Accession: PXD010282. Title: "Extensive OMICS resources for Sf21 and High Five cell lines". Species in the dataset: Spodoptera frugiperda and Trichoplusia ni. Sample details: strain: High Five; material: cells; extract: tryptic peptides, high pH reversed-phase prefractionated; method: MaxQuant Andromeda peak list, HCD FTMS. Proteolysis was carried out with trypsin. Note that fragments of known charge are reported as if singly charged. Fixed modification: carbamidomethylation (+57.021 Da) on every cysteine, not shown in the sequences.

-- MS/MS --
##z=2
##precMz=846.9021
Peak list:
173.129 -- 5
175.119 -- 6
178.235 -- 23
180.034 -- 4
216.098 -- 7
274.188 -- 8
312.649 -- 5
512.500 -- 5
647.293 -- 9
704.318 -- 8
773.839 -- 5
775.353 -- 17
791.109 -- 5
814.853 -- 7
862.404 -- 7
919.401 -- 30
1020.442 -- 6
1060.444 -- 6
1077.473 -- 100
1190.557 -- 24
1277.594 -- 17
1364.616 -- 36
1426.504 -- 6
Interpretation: LSQSSLGTGSAGPCQSR, 99%
Modifications: only the fixed ones
Monoisotopic mass: 1691.7897 Da
Precursor mass error: -0.0 ppm
Share of listed intensity explained: 78%
Protein match: Myotubularin-related protein 10-B (LOC113503600, A0A7E5WL24)
Location: 554-570
Taxon: Trichoplusia ni
Precursor neutral mass: 1691.790 Da
Residues whose order the peaks leave open: L1-Q3, G9-S10, P13-S16
Interpreted peaks: y1 (175.119); y5 (647.293); y6 (704.318); y7 (775.353); y9 (919.401); y10 (1020.442); y11 (1077.473); y12 (1190.557); y13 (1277.594); y14 (1364.616); y11-NH3 (1060.444); a2 (173.129); SQ internal (216.098)